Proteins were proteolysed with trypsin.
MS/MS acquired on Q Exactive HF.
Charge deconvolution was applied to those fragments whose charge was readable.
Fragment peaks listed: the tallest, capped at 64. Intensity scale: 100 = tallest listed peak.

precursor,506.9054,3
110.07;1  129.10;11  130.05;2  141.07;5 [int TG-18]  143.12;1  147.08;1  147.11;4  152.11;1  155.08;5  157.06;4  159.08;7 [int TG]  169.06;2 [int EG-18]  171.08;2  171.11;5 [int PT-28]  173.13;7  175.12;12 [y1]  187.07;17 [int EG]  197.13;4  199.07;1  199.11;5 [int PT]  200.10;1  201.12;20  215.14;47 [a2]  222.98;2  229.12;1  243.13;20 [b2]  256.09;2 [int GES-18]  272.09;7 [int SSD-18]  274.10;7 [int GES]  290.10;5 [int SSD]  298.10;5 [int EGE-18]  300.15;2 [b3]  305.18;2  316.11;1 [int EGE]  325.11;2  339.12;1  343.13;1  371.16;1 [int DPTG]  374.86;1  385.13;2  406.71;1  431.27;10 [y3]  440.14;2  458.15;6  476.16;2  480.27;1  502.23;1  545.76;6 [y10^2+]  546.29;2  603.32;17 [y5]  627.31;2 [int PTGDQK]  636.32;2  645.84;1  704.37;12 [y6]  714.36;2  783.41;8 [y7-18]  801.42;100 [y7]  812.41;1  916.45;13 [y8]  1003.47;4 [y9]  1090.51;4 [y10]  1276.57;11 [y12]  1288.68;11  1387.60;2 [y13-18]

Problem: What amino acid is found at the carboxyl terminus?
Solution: Arginine, written R.

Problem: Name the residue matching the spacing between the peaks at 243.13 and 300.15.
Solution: The two peaks differ by 57.02; this matches glycine (G), residue mass 57.02.

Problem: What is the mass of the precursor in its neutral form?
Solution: A neutral mass of 1517.694 Da follows from (m/z − 1.00728) × 3.

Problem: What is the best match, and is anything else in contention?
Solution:
1. LEGESSDPTGDQKR: 99%

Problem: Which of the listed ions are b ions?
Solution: b2 and b3.

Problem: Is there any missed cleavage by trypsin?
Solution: Cleavage did not occur after K13; the total is 1.

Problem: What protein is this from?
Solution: Thiamine pyrimidine synthase (BJF96_g6495, A0AA45AKF8), residues 626 to 639; it is shared, with other genes numbering 1.